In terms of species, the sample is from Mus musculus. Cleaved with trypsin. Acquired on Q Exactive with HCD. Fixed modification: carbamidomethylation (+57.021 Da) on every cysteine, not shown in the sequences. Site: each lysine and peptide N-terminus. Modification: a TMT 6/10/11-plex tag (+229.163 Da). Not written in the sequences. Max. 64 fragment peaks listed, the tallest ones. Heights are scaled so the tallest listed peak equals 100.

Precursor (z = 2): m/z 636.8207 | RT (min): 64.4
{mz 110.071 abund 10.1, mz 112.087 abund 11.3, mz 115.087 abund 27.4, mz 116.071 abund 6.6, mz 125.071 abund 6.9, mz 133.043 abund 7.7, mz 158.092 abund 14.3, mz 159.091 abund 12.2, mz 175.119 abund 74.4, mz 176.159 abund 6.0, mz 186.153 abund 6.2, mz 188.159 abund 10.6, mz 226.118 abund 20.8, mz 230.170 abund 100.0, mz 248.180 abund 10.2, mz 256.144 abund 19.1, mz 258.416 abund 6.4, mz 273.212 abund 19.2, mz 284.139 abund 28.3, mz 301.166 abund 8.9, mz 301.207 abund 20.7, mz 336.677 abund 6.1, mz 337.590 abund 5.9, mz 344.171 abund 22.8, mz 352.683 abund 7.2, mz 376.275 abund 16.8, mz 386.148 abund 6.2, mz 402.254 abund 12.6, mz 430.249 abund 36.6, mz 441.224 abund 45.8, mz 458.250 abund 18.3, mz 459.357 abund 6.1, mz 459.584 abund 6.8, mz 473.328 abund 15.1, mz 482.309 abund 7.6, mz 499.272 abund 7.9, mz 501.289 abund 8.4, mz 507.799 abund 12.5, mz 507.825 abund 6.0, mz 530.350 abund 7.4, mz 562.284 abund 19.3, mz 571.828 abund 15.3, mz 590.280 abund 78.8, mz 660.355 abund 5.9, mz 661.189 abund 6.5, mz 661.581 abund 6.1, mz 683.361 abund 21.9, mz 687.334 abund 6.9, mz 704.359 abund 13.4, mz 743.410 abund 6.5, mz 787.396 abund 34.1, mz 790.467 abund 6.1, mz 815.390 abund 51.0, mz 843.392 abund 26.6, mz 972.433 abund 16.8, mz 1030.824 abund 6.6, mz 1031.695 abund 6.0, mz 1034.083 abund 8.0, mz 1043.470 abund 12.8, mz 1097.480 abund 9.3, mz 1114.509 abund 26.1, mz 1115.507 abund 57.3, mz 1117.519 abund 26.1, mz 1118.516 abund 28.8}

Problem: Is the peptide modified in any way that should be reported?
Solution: No modification to report.

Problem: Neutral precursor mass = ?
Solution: Neutral mass: 1271.627 Da; formula: (m/z − 1.00728) × 2.

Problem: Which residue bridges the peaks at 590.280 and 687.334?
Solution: The gap amounts to 97.054; the matching residue is proline (P) at residue mass 97.053.

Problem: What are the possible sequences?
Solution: AECPQPWR [secure, 99%]

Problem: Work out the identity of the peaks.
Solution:
* 230.170 = tag ion
* 590.280 = b(3)
* 175.119 = y(1)
* 815.390 = b(5)
* 441.224 = y(3)-NH3
* 430.249 = b(2)
* 787.396 = a(5)
* 284.139 = int PW
* 843.392 = y(6)
* 344.171 = y(2)-NH3
* 683.361 = y(5)
* 226.118 = int PQ
* 301.207 = b(1)
* 562.284 = a(3)
* 273.212 = a(1)
* 256.144 = int PW-CO
* 458.250 = y(3)
* 972.433 = y(7)
* 158.092 = y(1)-NH3
* 402.254 = a(2)
* 159.091 = imm W
* 112.087 = imm R-NH3
* 133.043 = imm C(cam)
* 687.334 = b(4)
* 386.148 = int CPQ

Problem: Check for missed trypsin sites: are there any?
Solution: None present.